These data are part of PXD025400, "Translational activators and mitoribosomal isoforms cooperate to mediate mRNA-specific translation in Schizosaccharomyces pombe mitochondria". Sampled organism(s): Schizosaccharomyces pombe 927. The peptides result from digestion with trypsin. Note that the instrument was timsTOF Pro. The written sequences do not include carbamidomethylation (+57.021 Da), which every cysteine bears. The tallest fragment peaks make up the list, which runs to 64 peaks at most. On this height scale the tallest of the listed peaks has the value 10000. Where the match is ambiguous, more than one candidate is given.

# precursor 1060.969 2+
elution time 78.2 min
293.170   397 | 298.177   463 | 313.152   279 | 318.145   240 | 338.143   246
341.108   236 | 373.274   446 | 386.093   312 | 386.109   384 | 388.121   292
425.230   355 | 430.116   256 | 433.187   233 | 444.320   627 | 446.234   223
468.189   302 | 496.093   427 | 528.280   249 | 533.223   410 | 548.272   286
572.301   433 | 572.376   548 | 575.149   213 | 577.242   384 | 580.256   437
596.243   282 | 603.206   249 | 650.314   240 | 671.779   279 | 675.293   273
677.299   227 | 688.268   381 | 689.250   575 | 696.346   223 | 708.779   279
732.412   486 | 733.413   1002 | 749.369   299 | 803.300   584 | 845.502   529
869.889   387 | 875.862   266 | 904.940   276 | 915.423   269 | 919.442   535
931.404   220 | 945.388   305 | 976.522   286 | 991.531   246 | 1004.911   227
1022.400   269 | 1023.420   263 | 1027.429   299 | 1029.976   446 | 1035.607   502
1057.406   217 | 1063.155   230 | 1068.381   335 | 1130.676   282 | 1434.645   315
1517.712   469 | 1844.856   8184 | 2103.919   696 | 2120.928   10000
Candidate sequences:
#1 M(+15.99)EPWQDQDDDICQALIK: very strong
Modified residues: oxidation on M1 | Elemental formula: C89H137N23O33S2 | Bonds covered: 8 of 16 | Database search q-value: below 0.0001 | Protein's organism: Schizosaccharomyces pombe | Residues the ladder does not order: M1-E2, P3-Q5, Q7-D10, L15-K17
Ion assignments:
precursor	2120.928
y15	1844.856
y4	444.320
b6	803.300
y5	572.376
y7	845.502
y6	732.412
y3	373.274
b5	688.268